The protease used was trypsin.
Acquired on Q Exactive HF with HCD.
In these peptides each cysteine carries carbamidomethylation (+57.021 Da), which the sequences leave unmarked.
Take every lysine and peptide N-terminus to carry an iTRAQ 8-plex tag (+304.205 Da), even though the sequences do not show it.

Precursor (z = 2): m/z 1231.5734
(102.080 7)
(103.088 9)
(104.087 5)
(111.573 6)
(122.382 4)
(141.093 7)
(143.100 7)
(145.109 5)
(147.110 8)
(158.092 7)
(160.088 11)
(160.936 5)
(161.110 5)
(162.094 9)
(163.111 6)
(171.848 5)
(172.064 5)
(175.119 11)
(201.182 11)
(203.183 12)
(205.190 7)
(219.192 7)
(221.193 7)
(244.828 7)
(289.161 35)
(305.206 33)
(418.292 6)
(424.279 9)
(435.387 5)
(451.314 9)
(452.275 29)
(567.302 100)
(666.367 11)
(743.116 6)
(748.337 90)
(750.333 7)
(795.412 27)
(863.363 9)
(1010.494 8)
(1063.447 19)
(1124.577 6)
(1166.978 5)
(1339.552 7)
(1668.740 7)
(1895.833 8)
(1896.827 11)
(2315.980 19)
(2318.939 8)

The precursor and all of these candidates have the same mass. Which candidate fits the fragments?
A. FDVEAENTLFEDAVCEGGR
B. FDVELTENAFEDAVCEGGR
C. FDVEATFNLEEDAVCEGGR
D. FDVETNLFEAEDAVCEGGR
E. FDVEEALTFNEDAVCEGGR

The answer is D.

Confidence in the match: confident, 99%
Assigned peaks:
175.119  y(1)
289.161  y(3)
748.337  y(7)
863.363  y(8)
1063.447  y(10)
1339.552  y(12)
1895.833  y(17)
452.275  b(1)
567.302  b(2)
666.367  b(3)
795.412  b(4)
1010.494  b(6)
158.092  y(1)-NH3
424.279  a(1)
1896.827  y(17) isotope